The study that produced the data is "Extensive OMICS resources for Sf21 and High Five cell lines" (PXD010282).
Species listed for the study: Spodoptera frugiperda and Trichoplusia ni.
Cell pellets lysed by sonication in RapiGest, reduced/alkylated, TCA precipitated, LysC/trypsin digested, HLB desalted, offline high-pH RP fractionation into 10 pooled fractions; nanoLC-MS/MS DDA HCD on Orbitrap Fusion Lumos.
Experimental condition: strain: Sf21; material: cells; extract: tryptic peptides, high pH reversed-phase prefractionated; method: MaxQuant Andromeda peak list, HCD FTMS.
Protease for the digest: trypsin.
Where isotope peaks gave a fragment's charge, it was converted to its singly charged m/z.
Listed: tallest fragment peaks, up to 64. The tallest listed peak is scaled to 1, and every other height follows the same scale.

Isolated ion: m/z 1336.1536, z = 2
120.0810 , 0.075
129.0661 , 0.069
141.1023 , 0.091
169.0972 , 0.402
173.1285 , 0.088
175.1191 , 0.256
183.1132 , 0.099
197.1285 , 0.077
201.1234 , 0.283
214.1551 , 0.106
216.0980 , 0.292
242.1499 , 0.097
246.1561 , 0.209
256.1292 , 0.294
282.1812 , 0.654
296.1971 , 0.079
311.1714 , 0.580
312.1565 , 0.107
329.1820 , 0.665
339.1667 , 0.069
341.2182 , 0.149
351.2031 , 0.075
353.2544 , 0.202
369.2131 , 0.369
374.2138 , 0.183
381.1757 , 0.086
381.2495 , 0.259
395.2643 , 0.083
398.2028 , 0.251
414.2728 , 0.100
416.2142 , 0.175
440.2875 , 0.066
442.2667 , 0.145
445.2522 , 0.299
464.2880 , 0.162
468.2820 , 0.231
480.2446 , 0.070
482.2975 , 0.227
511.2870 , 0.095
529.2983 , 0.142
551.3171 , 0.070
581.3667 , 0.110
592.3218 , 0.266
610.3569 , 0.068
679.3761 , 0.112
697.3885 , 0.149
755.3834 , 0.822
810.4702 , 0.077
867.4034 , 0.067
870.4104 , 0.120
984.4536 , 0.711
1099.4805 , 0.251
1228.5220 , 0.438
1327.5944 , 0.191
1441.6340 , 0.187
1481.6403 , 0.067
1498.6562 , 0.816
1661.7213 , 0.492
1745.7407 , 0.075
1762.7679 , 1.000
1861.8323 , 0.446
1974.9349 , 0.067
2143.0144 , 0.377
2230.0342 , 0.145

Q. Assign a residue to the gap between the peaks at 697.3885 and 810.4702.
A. Gap: 113.0817 | Match: leucine or isoleucine (L/I) | Residue mass: 113.0841

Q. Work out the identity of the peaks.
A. 175.1191 [y1] | 246.1561 [y2] | 374.2138 [y3] | 445.2522 [y4] | 592.3218 [y5] | 755.3834 [y6] | 870.4104 [y7] | 984.4536 [y8] | 1099.4805 [y9] | 1228.5220 [y10] | 1327.5944 [y11] | 1441.6340 [y12] | 1498.6562 [y13] | 1661.7213 [y14] | 1762.7679 [y15] | 1861.8323 [y16] | 1974.9349 [y17] | 2143.0144 [y19] | 2230.0342 [y20] | 201.1234 [b2] | 329.1820 [b3] | 442.2667 [b4] | 529.2983 [b5] | 697.3885 [b7] | 810.4702 [b8] | 1481.6403 [y13-NH3] | 1745.7407 [y15-NH3] | 183.1132 [b2-H2O] | 311.1714 [b3-H2O] | 312.1565 [b3-NH3] | 511.2870 [b5-H2O] | 679.3761 [b7-H2O] | 173.1285 [a2] | 414.2728 [a4] | 141.1023 [int. PA-CO] | 169.0972 [int. PA] | 214.1551 [int. QI-CO] | 216.0980 [int. SQ] | 242.1499 [int. QI] | 256.1292 [int. SPA] | 282.1812 [int. PAL] | 369.2131 [int. ISPA] | 381.2495 [int. PALV] | 416.2142 [int. SQIS] | 482.2975 [int. PALVT] | 120.0810 [imm. F]

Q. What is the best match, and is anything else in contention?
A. LSQISPALVTYGNVEDNN[Deamidated]YFAQAR, 98%

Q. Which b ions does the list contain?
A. b2, b3, b4, b5, b7 and b8.

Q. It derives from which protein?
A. NADH-ubiquinone oxidoreductase 75 kDa subunit, mitochondrial (LOC118271651, A0A9R0D7M0, Spodoptera frugiperda), residues 655 to 678; it is shared, with other genes numbering 1.

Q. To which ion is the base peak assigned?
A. m/z 1762.7679 is due to y15, that is, the last 15 residues (TYGNVEDNNYFAQAR), charge 1+.